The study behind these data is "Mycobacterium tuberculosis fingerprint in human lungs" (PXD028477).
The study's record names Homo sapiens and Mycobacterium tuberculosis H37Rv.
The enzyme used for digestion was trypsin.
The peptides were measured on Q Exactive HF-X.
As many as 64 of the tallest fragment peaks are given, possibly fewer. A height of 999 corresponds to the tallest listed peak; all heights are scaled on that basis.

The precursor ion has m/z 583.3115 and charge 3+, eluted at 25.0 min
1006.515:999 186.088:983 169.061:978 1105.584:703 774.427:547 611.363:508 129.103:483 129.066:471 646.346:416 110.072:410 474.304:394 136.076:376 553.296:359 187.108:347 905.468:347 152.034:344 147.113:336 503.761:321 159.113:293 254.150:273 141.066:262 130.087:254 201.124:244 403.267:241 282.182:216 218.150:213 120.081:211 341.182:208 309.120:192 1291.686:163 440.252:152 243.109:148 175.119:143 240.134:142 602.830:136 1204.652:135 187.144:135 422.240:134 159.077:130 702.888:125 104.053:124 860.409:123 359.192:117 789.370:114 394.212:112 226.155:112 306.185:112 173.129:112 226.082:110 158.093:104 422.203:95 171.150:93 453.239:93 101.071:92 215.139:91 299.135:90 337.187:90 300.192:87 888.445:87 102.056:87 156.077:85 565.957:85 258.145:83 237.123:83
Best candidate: GQGTLSVVTMYHAK[Carbamidomethyl]AK
How sure: probable, 90%
Also possible: none
Mods: carbamidomethylation on K14 | Calculated monoisotopic mass: 1746.9087 Da | Precursor error: +2.3 ppm | Share of listed intensity explained: 77% | Bonds covered: 14 of 15 | Protein's organism: Homo sapiens
Ions assigned: 101.071 = imm Q | 104.053 = imm M | 110.072 = imm H | 129.103 = y1-H2O | 130.087 = y1-NH3 | 136.076 = imm Y | 141.066 = int. GT-H2O | 147.113 = y1 | 158.093 = a2 | 159.077 = int. GT | 159.113 = int. SV-CO | 169.061 = b2-NH3 | 186.088 = b2 | 187.108 = int. SV | 187.144 = int. TL-CO | 201.124 = y2-NH3 | 215.139 = int. TL | 218.150 = y2 | 226.082 = b3-NH3 | 243.109 = b3 | 282.182 = int. LSV-H2O | 300.192 = int. LSV | 306.185 = y5²⁺ | 359.192 = int. GTLS | 403.267 = y3 | 453.239 = y7²⁺ | 474.304 = y4 | 503.761 = y8²⁺ | 553.296 = y9²⁺ | 602.830 = y10²⁺ | 611.363 = y5 | 646.346 = y11²⁺ | 702.888 = y12²⁺ | 774.427 = y6 | 888.445 = y7-NH3 | 905.468 = y7 | 1006.515 = y8 | 1105.584 = y9 | 1204.652 = y10 | 1291.686 = y11